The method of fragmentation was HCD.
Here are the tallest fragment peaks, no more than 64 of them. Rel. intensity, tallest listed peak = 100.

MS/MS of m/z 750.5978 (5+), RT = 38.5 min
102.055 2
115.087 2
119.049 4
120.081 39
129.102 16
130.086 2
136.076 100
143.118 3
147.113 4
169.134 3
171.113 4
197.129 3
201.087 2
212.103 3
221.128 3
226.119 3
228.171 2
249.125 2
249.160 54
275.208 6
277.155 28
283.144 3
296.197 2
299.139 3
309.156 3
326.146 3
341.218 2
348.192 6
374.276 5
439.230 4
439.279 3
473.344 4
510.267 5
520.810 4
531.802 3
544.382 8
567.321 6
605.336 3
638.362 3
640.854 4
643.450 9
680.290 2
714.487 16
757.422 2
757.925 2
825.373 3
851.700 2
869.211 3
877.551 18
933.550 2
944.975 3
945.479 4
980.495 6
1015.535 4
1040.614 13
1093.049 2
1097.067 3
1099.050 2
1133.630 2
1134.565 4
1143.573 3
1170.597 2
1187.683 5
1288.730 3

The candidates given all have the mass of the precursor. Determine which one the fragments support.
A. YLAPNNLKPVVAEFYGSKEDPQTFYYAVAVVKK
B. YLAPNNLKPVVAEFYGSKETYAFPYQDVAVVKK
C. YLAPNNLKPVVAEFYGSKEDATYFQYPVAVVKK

A, namely YLAPNNLKPVVAEFYGSKEDPQTFYYAVAVVKK.

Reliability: 99%
Peaks accounted for: imm(E) 102.055, imm(F) 120.081, y1-H2O 129.102, y1-NH3 130.086, imm(Y) 136.076, internal-VA-CO 143.118, y1 147.113, internal-PV-CO 169.134, internal-VA 171.113, internal-PV 197.129, internal-AE 201.087, internal-PN 212.103, internal-TF-CO 221.128, internal-PQ 226.119, internal-VK 228.171, internal-TF 249.125, a2 249.160, y2 275.208, b2 277.155, internal-PVV 296.197, internal-PNN 326.146, internal-AVAV 341.218, b3 348.192, y3 374.276, internal-PNNL 439.230, y8²⁺ 439.279, y4 473.344, y9²⁺ 520.810, y5 544.382, internal-PNNLK 567.321, y6 643.450, y7 714.487, y13²⁺ 757.422, y13²⁺+i 757.925, y8 877.551, y18²⁺ 1015.535, y9 1040.614, y19²⁺ 1097.067, y20²⁺ 1170.597, y10 1187.683, y11 1288.730